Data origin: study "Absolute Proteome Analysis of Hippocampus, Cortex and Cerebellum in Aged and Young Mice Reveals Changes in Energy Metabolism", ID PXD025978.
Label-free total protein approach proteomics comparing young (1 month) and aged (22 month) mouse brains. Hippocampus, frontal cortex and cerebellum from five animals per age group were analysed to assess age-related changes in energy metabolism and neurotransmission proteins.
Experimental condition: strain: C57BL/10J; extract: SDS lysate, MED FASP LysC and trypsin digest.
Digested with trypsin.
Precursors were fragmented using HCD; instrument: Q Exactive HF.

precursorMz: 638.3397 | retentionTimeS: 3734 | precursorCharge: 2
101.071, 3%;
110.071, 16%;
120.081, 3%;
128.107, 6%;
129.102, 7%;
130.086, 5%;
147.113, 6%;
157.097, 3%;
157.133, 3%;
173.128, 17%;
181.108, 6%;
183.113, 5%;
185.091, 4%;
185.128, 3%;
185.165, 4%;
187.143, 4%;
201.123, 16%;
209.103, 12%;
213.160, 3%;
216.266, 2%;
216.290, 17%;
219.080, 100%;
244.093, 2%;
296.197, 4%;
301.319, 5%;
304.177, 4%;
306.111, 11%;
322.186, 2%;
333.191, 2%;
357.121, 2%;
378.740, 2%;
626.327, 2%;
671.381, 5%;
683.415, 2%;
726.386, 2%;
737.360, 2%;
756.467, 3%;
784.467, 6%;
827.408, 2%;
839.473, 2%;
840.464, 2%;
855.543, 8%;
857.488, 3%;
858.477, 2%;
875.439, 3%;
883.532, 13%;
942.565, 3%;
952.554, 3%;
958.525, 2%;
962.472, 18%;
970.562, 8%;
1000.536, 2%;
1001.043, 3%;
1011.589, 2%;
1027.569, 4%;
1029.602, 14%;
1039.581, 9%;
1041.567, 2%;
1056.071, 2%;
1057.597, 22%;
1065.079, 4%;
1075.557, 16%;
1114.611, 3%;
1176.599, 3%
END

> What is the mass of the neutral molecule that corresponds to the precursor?
In daltons, 1274.665, from (m/z − 1.00728) × 2.

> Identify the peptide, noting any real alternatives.
  VTISNRLVSSPC [0.99]

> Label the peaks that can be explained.
- y(2), 219.08
- y(3), 306.11
- y(8), 875.44
- y(9), 962.47
- y(10), 1075.56
- y(11), 1176.60
- b(2), 201.12
- b(6), 671.38
- b(7), 784.47
- b(8), 883.53
- b(9), 970.56
- b(10), 1057.60
- b(2)-H2O, 183.11
- b(3)-H2O, 296.20
- b(9)-H2O, 952.55
- b(10)-H2O, 1039.58
- a(2), 173.13
- a(7), 756.47
- a(8), 855.54
- a(9), 942.57
- a(10), 1029.60
- int SP-CO, 157.10
- int SP, 185.09
- int LV-CO, 185.17
- int LV, 213.16

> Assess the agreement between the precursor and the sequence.
The deviation from the calculated m/z of 638.3399 is -0.3 ppm.

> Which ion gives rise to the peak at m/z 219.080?
m/z 219.080 is y(2): the last 2 residues (PC), charge 1+.